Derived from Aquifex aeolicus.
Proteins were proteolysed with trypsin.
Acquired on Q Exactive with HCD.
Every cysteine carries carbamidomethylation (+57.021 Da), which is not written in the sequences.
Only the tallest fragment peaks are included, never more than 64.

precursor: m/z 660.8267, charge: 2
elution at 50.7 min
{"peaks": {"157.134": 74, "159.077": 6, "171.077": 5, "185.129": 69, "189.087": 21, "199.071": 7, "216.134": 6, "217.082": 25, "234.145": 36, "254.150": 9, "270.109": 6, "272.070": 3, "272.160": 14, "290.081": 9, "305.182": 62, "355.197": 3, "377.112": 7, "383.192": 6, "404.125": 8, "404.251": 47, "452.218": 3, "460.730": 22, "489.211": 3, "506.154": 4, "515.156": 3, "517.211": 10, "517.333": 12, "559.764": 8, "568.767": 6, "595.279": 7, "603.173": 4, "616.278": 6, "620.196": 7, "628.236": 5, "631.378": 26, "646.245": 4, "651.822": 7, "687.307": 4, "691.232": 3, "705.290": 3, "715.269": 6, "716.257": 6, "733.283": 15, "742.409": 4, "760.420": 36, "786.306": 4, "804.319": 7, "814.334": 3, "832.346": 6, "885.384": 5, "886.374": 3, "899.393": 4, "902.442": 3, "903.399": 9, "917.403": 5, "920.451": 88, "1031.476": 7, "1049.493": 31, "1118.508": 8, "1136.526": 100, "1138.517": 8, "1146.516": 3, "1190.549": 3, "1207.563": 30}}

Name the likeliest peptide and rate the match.
- LASECENIVASK, probability 0.99

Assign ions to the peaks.
ion	m/z
y2 +SK	234.15
y3 +A	305.18
y4 +V	404.25
y5 +I	517.33
y6 +N	631.38
y7 +E	760.42
y8 +C	920.45
y8++	460.73
y9 +E	1049.49
y10 +S	1136.53
y10++	568.77
y11 +A	1207.56
b2 +LA	185.13
b3 +S	272.16
b7	804.32
b8 +I	917.40
y2-H2O	216.13
y7-H2O	742.41
y8-H2O	902.44
y8-NH3++	452.22
y9-H2O	1031.48
y10-H2O	1118.51
y10-H2O++	559.76
y11-H2O++	595.28
b3-H2O	254.15
b4-H2O	383.19
b7-H2O	786.31
b8-H2O	899.39
a2	157.13
parent-H2O++	651.82
internal-AS	159.08
internal-SE-CO	189.09
internal-SE-H2O	199.07
internal-SE	217.08
internal-EC-H2O	272.07
internal-EC	290.08
internal-SEC	377.11
internal-CEN	404.13
internal-SECE	506.15
internal-CENI	517.21

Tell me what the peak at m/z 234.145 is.
The annotation at m/z 234.145 is y2, which stands for the last 2 residues (SK), charge 1+.

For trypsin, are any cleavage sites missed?
None.